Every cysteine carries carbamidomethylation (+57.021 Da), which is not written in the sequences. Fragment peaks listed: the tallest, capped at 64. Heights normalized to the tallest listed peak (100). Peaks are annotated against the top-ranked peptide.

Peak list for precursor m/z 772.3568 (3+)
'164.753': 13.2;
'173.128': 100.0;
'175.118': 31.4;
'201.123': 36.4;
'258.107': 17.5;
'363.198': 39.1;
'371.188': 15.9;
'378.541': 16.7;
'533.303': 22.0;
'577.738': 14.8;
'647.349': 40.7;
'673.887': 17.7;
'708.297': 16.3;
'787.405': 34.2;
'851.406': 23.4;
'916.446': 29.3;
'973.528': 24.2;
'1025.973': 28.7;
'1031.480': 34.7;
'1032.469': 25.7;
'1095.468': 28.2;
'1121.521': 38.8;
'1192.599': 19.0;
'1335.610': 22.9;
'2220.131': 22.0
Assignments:
mz,ion
173.128,a2
175.118,y1
201.123,b2
258.107,QE internal
363.198,y3
533.303,y5
647.349,y6
787.405,y8-64
851.406,y8
916.446,y9-64
1031.480,y10-64
1095.468,y10
1121.521,b10
1335.610,b12
Top hit: SIQEYRDTAGVDEGM(+15.99)NGLSTR [90%]
Chemical formula: C93H151N29O38S
Calculated monoisotopic mass: 2314.0496 Da
Backbone bonds with an ion: 9 of 20
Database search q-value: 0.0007
Residues whose order the peaks leave open: S1-I2, Q3-G10, G14-M15, G17-L18, S19-T20

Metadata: Digestion was done with trypsin. The fragmentation method was HCD, and the measurements were made on Q Exactive.